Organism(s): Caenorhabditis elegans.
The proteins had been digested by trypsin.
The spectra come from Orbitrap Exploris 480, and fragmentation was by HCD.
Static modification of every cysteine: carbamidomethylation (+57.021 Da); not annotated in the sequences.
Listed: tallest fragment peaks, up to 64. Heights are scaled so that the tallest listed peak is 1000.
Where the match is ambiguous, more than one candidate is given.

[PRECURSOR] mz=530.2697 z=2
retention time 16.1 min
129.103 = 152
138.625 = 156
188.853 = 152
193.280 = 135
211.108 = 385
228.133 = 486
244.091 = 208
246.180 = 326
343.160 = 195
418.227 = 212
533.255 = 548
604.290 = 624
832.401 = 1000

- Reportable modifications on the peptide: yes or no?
  Yes. Modification(s): deamidation on N6.

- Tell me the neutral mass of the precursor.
  1058.525 Da, calculated as (m/z − 1.00728) × 2.

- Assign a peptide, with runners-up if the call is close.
  VQDIAN(deam)GDVK
Assignment confidence: 99%

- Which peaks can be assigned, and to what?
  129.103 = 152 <y(1)-H2O>
138.625 = 156 <none>
188.853 = 152 <none>
193.280 = 135 <none>
211.108 = 385 <b(2)-NH3>
228.133 = 486 <b(2)>
244.091 = 208 <int. QD>
246.180 = 326 <y(2)>
343.160 = 195 <b(3)>
418.227 = 212 <y(4)>
533.255 = 548 <y(5)>
604.290 = 624 <y(6)>
832.401 = 1000 <y(8)>

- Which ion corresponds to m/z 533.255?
  Peak m/z 533.255 -> y(5): the last 5 residues (NGDVK), charge 1+.

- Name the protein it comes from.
  Paralyzed arrest at two-fold protein 6 (pat-6, O16785), residues 350 to 359.

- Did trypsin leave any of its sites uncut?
  No.

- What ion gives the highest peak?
  It is y(8) at m/z 832.401: the last 8 residues (DIANGDVK), charge 1+.